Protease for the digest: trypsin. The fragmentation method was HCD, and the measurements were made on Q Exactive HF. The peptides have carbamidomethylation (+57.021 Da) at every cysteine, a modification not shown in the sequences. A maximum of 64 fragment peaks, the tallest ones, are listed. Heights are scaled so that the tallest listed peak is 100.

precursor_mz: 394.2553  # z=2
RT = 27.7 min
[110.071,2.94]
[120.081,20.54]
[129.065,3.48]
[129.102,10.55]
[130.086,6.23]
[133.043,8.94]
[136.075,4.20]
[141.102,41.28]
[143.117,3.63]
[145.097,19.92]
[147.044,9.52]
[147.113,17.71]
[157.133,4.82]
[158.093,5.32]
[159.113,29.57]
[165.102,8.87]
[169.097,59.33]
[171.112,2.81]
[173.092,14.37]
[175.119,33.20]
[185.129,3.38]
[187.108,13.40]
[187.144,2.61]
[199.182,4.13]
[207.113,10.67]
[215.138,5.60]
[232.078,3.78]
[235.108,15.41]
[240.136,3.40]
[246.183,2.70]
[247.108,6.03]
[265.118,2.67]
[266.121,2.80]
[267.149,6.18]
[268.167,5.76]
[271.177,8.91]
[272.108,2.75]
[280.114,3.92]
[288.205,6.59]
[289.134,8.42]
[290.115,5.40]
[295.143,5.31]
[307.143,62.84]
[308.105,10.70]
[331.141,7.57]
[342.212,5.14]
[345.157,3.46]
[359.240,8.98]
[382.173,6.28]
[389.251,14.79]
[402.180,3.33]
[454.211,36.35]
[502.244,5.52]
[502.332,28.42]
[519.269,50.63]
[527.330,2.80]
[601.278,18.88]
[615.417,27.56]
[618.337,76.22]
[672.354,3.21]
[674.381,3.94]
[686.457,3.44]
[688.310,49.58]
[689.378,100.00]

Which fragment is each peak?
m/z 175.12: y1 +R
m/z 288.21: y2 +L
m/z 389.25: y3 +T
m/z 502.33: y4 +I
m/z 615.42: y5 +I
m/z 686.46: y6 +A
m/z 173.09: b2 +TA
m/z 158.09: y1-17
m/z 271.18: y2-17
m/z 268.17: b3-18
m/z 145.10: a2

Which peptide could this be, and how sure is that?
TAIITLR
Confidence in the match: very strong, 98%
Other possibilities: none

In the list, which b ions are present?
b2.

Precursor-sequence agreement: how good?
That is an error of -0.4 ppm, since the calculated m/z is 394.2554.

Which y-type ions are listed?
y1, y2, y3, y4, y5 and y6.